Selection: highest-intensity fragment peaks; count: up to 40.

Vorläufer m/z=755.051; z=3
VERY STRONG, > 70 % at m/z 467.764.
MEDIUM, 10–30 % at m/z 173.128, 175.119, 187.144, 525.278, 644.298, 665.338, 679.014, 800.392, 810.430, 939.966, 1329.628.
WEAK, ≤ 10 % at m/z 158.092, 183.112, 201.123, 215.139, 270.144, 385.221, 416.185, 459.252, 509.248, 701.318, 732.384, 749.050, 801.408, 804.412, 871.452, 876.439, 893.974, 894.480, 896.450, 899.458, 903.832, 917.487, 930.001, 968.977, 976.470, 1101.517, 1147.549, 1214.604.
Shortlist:
1) LDRSGDGVVTVDDLRGVYNGR (prob. 0.99)
Modified residues: none | Molecular formula: C94H155N31O34 | Calculated mass: 2262.1353 Da | Intensity explained: 82% | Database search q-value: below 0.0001 | Precursor neutral mass: 2262.131 Da | Order not fixed by the main ion series: L1-D2, G5-D6, T10-D12, L14-R15, G16-V17, Y18-G20
Marked peaks:
  467.764 y8^2
  644.298 b6
  1329.628 b13
  810.430 y15^2
  525.278 y9^2
  665.338 y6
  679.014 y19^3
  800.392 b8
  175.119 y1
  939.966 y18^2
  1214.604 b12
  201.123 a2
  749.050 p-H2O^3
  1147.549 y10-NH3
  804.412 y7-NH3
  701.318 b7
  899.458 b9
  732.384 y13^2
  385.221 b3
  896.450 y17^2
  917.487 y8-NH3
  509.248 y4
  459.252 y8-NH3^2
  158.092 y1-NH3
  416.185 int. DRSG

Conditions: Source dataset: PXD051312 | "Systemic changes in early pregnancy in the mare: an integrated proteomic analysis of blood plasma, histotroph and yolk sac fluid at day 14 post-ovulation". The sample is from Equus caballus. Plasma lysed in Na2CO3 with inhibitors, sonicated, urea/thiourea denatured, reduced (DTT), alkylated (iodoacetamide), Lys-C/trypsin digested, lipids precipitated with formic acid, desalted; processed in batches of 12; LC-MS/MS on Orbitrap (Exactive Plus / Exploris 480). The peptides result from digestion with trypsin. Fragmentation was carried out by HCD.